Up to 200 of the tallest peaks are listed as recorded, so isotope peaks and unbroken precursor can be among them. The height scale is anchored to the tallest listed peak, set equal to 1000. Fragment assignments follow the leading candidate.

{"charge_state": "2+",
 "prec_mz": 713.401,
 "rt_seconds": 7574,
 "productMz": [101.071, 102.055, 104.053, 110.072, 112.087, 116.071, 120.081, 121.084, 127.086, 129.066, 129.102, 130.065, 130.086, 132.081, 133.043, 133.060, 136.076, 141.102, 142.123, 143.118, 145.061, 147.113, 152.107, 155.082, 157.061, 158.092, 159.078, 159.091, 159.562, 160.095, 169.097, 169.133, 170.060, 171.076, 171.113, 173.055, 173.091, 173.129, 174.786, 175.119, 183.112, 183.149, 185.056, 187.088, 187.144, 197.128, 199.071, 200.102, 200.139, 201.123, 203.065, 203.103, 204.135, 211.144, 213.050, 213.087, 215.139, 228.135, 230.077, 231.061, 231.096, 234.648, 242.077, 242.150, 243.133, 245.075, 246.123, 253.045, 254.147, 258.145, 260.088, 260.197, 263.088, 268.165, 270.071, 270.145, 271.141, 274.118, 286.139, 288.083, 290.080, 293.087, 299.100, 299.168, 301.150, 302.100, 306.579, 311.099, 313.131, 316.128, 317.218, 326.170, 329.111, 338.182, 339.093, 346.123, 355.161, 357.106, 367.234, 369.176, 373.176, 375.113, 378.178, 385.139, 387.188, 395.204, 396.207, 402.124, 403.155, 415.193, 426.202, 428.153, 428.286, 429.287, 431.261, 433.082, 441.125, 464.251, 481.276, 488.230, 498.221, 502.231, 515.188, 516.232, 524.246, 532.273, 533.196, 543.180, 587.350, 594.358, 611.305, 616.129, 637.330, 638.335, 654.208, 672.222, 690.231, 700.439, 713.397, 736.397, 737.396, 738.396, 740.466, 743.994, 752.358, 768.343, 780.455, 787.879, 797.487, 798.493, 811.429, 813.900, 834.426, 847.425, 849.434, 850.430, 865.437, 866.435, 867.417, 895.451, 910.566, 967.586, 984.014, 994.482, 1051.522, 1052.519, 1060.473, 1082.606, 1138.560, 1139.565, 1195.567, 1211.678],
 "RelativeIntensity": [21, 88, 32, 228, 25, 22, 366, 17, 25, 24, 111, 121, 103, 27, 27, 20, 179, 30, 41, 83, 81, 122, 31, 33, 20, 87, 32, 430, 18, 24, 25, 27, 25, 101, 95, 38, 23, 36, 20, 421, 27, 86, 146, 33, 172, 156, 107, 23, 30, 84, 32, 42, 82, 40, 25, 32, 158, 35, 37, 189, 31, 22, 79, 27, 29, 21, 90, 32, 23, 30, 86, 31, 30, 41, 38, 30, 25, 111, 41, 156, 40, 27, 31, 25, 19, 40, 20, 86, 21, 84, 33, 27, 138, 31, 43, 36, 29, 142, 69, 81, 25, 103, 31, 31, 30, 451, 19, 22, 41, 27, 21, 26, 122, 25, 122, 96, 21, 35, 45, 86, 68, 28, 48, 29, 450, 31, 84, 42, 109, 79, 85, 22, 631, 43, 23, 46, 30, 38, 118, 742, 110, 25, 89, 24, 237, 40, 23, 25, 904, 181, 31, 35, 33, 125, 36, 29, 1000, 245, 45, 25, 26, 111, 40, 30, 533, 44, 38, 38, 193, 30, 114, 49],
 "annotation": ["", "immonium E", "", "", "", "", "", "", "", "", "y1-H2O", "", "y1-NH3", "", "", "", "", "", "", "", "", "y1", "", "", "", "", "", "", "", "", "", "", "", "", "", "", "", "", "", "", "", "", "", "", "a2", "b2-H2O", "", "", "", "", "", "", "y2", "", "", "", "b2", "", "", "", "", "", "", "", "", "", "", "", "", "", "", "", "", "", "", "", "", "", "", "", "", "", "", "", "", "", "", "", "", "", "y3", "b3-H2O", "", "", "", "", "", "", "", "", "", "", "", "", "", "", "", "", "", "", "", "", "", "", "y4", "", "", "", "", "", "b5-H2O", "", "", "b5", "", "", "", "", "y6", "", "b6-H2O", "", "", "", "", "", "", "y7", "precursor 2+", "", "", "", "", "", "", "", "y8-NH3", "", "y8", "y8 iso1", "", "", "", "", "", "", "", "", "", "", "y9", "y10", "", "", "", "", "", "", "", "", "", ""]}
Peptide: LTEDGLPLGVNLGK
Reliability: 99%
Modifications: none
Bonds covered: 10 of 13
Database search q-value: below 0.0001
Species: Homo sapiens
Measured neutral mass: 1424.787 Da
Residues whose order the peaks leave open: L1-T2, E3-D4, G9-V10
Another precursor seems to contribute: DDGSWEVIEGYR, charge 2, m/z 713.32; its peaks: y1 175.119, b2 231.061, b3 288.083, y2 338.182, b4 375.113, y3 395.204, y4 524.246, y5 637.330, b6 690.231, y6 736.397, y7 865.437, y8 1051.522, y10 1195.567

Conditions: Taxonomy: Homo sapiens. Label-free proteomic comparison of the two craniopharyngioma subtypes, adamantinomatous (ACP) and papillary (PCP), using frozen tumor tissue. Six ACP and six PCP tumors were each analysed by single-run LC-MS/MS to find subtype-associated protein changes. Proteins were proteolysed with trypsin. MS/MS on Q Exactive Plus, fragmentation by HCD.